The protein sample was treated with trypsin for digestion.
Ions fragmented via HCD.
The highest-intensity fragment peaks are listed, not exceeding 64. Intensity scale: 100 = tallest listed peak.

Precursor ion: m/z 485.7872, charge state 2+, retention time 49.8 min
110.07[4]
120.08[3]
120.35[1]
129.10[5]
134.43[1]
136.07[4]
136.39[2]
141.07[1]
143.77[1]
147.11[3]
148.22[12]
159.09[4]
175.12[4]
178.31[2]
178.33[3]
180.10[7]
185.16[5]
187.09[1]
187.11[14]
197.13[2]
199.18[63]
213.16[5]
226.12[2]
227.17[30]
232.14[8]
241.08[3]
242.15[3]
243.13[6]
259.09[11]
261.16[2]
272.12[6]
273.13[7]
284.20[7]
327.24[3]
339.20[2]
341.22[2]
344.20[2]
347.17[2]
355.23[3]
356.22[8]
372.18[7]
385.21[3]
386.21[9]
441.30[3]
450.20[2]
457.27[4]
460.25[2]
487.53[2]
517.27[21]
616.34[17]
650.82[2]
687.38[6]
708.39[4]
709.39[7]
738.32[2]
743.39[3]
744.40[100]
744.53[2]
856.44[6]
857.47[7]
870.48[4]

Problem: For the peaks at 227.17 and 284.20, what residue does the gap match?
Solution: gap=57.03; residue=glycine (G); residue mass=57.02

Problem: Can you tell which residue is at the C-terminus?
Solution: R, arginine.

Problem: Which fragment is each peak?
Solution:
- y(8), 744.40
- a(2), 199.18
- b(2), 227.17
- y(5), 517.27
- y(6), 616.34
- y(2), 232.14
- b(3), 284.20
- y(9), 857.47
- y(7), 687.38
- y(1), 175.12
- internal VGLD, 385.21
- internal IGA, 242.15
- a(4), 327.24
- b(4), 355.23
- internal IGAV, 341.22
- y(3), 347.17
- y(7)^2, 344.20
- y(4), 460.25

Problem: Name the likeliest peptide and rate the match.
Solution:
- LIGAVGLDGR - firm, 99%

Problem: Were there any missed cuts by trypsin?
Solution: Zero.

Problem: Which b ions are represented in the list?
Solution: b2, b3 and b4.

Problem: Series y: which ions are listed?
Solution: y1, y2, y3, y4, y5, y6, y7, y8 and y9.

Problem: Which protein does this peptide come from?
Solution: RHTO0S05e03026g1_1 (RHTO0S_05e03026g, A0A061ATB9, Rhodotorula toruloides), residues 192 to 201; the same sequence is also encoded elsewhere (other genes: 2).